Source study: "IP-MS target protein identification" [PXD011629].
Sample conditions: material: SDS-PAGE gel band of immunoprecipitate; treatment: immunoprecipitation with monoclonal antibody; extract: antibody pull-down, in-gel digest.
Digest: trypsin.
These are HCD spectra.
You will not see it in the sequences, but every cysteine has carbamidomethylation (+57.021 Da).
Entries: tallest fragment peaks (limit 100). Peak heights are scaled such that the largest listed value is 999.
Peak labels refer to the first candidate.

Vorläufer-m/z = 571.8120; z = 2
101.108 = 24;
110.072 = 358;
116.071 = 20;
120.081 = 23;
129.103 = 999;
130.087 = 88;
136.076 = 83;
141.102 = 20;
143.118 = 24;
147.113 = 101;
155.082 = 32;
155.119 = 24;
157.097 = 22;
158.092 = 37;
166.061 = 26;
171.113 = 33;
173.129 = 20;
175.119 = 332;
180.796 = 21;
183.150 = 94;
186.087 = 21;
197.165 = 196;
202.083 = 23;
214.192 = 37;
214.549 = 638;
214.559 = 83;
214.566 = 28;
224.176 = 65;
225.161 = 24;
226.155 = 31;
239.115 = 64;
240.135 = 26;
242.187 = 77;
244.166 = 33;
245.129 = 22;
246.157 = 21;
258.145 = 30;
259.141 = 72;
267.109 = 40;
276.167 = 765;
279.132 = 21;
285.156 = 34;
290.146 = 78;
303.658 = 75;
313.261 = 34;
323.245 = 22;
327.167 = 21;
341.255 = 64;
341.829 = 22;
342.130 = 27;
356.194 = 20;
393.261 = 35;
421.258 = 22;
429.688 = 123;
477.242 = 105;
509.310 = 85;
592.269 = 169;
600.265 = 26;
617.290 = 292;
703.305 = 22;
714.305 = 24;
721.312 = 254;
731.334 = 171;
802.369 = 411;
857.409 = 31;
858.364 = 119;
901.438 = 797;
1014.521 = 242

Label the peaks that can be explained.
175.119 y1, 276.167 y2, 617.290 y5, 731.334 y6, 802.369 y7, 901.438 y8, 1014.521 y9, 242.187 b2, 341.255 b3, 158.092 y1-17, 259.141 y2-17, 600.265 y5-17, 714.305 y6-17, 224.176 b2-18, 225.161 b2-17, 323.245 b3-18, 509.310 b5-17, 101.108 a1, 214.192 a2, 313.261 a3, 186.087 internal-AN, 285.156 internal-VAN, 342.130 internal-PED

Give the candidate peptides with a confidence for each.
KIVANPEDTR
Probability: 0.99
Probable second peptide in the scan: LGIHEDSTNR/2 at m/z 571.28, with 171.113 b2, 421.258 b4, 477.242 y4, 592.269 y5, 721.312 y6